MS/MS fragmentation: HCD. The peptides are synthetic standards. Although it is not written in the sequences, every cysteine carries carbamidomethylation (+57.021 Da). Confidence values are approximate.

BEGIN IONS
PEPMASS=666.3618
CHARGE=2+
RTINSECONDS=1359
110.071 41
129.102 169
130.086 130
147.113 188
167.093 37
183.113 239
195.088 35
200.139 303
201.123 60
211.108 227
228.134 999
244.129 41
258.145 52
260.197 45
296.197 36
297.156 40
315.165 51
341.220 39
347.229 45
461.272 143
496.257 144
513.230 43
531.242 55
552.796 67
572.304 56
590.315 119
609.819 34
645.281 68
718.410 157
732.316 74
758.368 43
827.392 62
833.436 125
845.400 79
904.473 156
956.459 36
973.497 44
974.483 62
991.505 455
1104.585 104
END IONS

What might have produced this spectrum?
LNISADKENSIK
Confidence in the match: 0.99

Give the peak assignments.
- 228.134: b2
- 991.505: y9
- 200.139: a2
- 183.113: int(IS-H2O)
- 211.108: b2-NH3
- 147.113: y1
- 129.102: y1-H2O
- 718.410: y6
- 904.473: y8
- 496.257: y9^2+
- 461.272: y4
- 130.086: y1-NH3
- 833.436: y7
- 590.315: y5
- 1104.585: y10
- 552.796: y10^2+
- 974.483: y9-NH3
- 201.123: int(IS)
- 572.304: y5-H2O
- 258.145: int(KE)
- 315.165: int(NIS)
- 260.197: y2
- 347.229: y3
- 973.497: y9-H2O
- 244.129: int(DK)
- 297.156: int(NIS-H2O)
- 341.220: b3
- 609.819: y11^2+

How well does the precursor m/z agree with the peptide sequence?
That is an error of -0.1 ppm, since the calculated m/z is 666.3619.

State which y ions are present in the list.
y1, y2, y3, y4, y5, y6, y7, y8, y9, y10 and y11.